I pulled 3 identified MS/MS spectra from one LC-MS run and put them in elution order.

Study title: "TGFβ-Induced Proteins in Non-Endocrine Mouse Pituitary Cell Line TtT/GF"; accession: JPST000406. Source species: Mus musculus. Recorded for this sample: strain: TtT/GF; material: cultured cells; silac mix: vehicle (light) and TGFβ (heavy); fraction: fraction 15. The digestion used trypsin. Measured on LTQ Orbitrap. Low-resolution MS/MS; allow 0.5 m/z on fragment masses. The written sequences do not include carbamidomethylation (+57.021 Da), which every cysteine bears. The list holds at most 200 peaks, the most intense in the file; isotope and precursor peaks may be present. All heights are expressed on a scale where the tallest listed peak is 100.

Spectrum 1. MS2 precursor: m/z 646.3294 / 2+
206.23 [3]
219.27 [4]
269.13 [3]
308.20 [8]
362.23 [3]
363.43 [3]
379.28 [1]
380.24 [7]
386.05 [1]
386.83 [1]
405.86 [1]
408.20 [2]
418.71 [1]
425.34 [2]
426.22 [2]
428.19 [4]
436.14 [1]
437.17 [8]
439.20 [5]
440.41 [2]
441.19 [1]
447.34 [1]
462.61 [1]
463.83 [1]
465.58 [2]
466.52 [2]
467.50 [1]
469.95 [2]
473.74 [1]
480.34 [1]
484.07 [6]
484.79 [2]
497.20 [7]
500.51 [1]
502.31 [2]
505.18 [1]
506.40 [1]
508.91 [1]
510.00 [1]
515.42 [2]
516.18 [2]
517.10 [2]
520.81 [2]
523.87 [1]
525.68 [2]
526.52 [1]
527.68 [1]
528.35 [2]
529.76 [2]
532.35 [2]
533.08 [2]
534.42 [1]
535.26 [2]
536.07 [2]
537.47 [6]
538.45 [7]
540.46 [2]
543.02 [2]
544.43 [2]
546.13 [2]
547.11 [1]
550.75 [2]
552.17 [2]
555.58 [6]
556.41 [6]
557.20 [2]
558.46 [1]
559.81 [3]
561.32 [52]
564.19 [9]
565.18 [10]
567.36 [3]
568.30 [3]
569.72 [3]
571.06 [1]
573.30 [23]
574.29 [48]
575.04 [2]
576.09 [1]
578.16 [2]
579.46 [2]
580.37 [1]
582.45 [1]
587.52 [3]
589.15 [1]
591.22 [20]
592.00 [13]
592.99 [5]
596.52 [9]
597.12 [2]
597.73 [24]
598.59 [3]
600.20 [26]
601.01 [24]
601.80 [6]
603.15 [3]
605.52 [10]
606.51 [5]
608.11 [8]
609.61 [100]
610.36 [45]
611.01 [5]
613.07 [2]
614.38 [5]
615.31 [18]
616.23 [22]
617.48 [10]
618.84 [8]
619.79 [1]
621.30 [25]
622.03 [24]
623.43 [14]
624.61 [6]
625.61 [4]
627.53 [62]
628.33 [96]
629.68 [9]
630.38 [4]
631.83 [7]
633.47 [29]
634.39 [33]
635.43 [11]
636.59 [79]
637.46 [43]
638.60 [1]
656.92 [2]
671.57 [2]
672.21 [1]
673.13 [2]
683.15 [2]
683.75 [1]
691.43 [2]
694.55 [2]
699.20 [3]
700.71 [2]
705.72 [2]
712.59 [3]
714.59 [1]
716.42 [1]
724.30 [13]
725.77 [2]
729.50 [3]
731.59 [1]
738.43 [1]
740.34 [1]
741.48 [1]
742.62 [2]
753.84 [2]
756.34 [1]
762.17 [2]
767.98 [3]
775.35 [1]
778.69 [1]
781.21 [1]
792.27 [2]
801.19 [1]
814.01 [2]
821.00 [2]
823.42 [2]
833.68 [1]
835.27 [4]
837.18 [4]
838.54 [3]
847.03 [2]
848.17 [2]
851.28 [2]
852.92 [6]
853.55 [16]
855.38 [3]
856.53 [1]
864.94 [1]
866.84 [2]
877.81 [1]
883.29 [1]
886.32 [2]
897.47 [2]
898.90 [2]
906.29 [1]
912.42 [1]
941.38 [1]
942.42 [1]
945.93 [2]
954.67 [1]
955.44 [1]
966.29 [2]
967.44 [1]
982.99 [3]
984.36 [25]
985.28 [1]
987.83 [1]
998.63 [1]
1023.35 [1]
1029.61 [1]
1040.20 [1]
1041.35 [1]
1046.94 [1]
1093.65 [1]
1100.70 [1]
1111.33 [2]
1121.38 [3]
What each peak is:
- b3, 308.20
- y3-H2O, 362.23
- y3, 380.24
- y4, 437.17
- b4, 439.20
- y5-H2O, 532.35
- y10++, 561.32
- y7 or b7-H2O, 724.30
- y8, 853.55
- b8, 855.38
- b8 iso1, 856.53
- y9, 984.36
- y9 iso1, 985.28
Sequence: VAHMESSLGQAR[+6.0201]
Confidence in the match: probable, 90%
Molecular formula: C46[13C]6H88N18O18S
Calculated mass: 1290.6446 Da
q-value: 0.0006
Source protein: Nestin (Nes, Q6P5H2)
Protein positions: 198-209
Species: Mus musculus

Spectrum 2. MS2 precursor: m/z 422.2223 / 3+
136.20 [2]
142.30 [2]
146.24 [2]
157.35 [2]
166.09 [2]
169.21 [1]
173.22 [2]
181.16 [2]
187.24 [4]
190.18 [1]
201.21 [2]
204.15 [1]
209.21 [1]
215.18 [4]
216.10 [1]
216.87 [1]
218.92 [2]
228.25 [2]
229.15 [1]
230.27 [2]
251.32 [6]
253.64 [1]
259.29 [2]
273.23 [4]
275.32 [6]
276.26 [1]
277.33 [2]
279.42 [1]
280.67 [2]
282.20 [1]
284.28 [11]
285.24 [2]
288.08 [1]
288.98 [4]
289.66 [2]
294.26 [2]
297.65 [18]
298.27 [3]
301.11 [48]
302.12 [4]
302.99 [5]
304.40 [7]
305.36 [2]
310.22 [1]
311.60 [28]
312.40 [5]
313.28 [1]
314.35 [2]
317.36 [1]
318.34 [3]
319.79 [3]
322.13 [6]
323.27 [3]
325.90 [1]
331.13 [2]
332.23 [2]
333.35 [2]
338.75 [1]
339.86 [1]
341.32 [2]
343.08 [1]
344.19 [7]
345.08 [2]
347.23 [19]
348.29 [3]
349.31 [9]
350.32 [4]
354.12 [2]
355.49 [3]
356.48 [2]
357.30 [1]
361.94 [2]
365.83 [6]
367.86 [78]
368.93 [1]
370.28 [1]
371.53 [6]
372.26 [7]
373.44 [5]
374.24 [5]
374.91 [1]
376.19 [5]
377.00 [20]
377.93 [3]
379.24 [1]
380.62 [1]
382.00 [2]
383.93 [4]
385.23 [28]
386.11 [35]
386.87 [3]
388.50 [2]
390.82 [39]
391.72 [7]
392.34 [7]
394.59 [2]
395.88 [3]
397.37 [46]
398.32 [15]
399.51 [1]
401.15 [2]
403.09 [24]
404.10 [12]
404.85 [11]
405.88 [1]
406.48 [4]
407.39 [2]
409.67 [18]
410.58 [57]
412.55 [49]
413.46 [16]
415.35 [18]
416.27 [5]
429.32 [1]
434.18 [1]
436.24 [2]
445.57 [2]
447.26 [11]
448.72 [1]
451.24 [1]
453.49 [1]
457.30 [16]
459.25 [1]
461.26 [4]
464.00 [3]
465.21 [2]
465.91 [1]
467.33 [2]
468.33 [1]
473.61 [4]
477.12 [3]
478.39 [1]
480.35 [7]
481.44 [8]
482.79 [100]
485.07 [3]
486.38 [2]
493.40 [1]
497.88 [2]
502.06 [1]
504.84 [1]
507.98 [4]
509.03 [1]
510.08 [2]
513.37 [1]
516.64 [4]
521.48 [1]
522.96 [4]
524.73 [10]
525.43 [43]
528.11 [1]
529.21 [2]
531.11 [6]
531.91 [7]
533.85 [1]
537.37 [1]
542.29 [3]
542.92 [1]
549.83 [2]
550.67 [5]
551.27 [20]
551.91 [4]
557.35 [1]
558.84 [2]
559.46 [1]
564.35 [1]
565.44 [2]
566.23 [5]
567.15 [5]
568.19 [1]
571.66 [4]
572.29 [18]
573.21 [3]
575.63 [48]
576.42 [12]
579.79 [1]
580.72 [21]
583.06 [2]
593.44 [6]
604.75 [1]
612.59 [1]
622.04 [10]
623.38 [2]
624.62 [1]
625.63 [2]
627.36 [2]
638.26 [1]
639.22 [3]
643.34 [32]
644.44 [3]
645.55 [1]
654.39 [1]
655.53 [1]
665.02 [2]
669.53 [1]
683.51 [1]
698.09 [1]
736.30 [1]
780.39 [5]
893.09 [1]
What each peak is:
- y1, 181.16
- b2, 301.11
- b5++, 311.60
- b6++, 347.23
- y9+++, 367.86
- b3, 372.26
- y6++, 390.82
- y7++, 447.26
- y3, 457.30
- y8++, 482.79
- y9++, 551.27
- y4, 572.29
- y4 iso1, 573.21
- y5, 643.34
- y5 iso1, 644.44
- y6, 780.39
Sequence: YHAIHADIYR[+6.0201]
Confidence in the match: secure, 99%
Molecular formula: C52[13C]6H83N17O15
Calculated mass: 1263.6456 Da
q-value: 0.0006
Source protein: Methionine--tRNA ligase, cytoplasmic (Mars1, Q68FL6)
Protein positions: 338-347
Species: Mus musculus

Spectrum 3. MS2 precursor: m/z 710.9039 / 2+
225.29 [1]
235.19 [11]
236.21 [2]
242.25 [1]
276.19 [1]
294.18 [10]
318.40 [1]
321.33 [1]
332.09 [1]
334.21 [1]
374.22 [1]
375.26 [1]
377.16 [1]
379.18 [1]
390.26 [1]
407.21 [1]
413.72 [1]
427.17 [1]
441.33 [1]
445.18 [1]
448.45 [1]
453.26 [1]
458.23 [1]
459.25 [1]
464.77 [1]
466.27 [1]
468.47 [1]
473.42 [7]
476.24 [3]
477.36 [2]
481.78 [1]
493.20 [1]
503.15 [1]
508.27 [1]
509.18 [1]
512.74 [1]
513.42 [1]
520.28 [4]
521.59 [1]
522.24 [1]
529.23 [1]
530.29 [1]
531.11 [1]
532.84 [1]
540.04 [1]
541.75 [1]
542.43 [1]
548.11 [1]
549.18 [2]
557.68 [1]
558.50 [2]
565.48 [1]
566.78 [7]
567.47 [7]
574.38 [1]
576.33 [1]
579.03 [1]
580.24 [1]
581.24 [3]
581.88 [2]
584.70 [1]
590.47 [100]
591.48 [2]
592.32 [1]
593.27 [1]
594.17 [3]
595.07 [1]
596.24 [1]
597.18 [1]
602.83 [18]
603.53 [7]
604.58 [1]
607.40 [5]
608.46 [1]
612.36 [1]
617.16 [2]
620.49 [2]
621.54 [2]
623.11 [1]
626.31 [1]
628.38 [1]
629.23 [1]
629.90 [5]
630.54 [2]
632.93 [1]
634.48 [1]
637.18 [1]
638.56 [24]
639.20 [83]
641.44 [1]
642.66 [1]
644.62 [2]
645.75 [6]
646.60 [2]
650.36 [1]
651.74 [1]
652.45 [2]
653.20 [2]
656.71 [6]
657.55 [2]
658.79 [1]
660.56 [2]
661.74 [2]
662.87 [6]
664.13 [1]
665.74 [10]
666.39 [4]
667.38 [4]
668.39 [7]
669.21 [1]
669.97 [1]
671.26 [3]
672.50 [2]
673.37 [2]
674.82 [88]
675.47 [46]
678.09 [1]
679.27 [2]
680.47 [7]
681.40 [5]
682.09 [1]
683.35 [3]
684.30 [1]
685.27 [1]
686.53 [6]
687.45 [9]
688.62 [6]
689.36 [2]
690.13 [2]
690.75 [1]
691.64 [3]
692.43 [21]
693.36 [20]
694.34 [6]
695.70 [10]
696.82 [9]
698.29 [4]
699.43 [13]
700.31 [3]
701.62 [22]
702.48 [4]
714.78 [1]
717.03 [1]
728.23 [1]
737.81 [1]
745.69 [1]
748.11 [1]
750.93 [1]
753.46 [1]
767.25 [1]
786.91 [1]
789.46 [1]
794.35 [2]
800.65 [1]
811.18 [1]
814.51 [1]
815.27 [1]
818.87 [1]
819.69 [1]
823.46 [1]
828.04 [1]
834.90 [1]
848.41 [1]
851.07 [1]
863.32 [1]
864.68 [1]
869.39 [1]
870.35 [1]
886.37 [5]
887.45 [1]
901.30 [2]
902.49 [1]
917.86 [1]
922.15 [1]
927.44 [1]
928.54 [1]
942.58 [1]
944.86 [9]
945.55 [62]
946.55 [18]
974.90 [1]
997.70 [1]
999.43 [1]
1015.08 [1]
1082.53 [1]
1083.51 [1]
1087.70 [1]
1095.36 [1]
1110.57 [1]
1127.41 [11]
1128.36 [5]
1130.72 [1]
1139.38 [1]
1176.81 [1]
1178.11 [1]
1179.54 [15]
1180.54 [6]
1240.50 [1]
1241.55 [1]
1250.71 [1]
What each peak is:
- y2, 294.18
- y8++, 473.42
- b4, 476.24
- y4, 520.28
- y10++, 590.47
- y5, 607.40
- y5 iso1, 608.46
- b6-H2O, 683.35
- b6-H2O iso1, 684.30
- b8, 901.30
- b8 iso1, 902.49
- y8, 945.55
- y8 iso1, 946.55
- b10, 1127.41
- b10 iso1, 1128.36
- y10, 1179.54
- y10 iso1, 1180.54
Sequence: LQPHPQLSPEIR[+6.0201]
Confidence in the match: secure, 99%
Molecular formula: C57[13C]6H103N19O18
Calculated mass: 1419.7930 Da
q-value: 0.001
Source protein: Bystin (Bysl, O54825)
Protein positions: 406-417
Species: Mus musculus